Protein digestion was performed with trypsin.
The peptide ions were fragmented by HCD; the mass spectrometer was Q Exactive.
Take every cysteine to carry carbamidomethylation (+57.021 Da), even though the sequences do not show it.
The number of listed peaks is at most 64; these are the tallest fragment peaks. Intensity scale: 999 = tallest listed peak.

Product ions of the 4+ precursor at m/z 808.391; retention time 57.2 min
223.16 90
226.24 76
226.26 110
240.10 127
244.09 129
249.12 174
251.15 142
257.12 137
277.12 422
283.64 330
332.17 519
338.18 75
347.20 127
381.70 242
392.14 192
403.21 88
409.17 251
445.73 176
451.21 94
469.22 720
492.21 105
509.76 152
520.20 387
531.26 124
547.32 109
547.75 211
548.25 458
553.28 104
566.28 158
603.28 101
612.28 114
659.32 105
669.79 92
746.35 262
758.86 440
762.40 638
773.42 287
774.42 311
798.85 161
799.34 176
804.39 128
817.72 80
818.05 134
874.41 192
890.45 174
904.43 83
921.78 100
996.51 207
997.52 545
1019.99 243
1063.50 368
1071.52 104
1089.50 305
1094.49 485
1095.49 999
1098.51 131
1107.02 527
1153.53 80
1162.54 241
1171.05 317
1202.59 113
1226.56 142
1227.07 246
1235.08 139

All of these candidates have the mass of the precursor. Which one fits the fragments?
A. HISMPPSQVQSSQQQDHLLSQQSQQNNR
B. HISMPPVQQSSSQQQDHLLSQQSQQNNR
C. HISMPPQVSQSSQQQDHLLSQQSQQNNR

It's B: HISMPPVQQSSSQQQDHLLSQQSQQNNR.

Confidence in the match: 99%
Ions assigned:
ion	m/z
y3 +NNR	403.21
y4 +Q	531.26
y5 +Q	659.32
y6 +S	746.35
y7 +Q	874.41
y9 +SQ	1089.50
y10 +L	1202.59
y17++	1019.99
y18++ +S	1063.50
y19++ +S	1107.02
y20++ +Q	1171.05
y21++ +Q	1235.08
b2 +HI	251.15
b3 +S	338.18
b4 +M	469.22
b5 +P	566.28
b5++	283.64
b6++ +P	332.17
b7 +V	762.40
b7++	381.70
b8 +Q	890.45
b8++	445.73
b9++ +Q	509.76
b10++ +S	553.28
b19++	1071.52
y19-NH3++	1098.51
y20-NH3++	1162.54
y21-NH3++	1226.56
b4-H2O	451.21
a2	223.16
QD internal	244.09
QQ internal	257.12
y21-NH3++ iso1	1227.07